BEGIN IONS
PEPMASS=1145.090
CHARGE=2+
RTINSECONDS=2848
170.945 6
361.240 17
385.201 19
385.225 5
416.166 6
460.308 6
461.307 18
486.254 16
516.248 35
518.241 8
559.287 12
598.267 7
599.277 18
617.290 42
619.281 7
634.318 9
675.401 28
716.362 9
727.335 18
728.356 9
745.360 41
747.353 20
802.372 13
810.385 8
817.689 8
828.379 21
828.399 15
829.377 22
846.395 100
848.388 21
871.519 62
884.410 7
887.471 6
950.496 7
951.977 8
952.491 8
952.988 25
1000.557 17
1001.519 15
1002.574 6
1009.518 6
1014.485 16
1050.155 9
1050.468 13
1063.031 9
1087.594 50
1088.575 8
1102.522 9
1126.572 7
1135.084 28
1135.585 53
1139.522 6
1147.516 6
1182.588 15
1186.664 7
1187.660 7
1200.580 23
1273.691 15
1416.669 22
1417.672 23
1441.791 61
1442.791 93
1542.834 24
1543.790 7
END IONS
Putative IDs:
1. [Carbamidomethyl]-DVVM[Oxidation]TQTPASVSEPVGGTVTIK [0.20]
2. D[Carbamidomethyl]VVM[Oxidation]TQTPASVSEPVGGTVTIK [0.10]
Observed mass: 2288.165 Da
Ion assignments (top candidate): y3 (361.240), y4 (460.308), b5 (619.281), y7 (675.401), b7 (848.388), y9 (871.519), y10 (1000.557), y20++ (1009.518), y11 (1087.594), y12 (1186.664), y12 isotope (1187.660), y13 (1273.691), y15 (1441.791), y15 isotope (1442.791), y16 (1542.834)

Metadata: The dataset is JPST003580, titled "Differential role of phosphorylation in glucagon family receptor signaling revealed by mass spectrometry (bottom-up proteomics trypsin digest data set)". The biological material was derived from Homo sapiens. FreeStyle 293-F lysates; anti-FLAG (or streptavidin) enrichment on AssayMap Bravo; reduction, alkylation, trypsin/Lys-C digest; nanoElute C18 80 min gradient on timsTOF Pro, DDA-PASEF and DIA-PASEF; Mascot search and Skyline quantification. Sample conditions: strain: FreeStyle 293-F; material: cells; treatment: vehicle (DMSO); time: 10 min. enzyme=trypsin.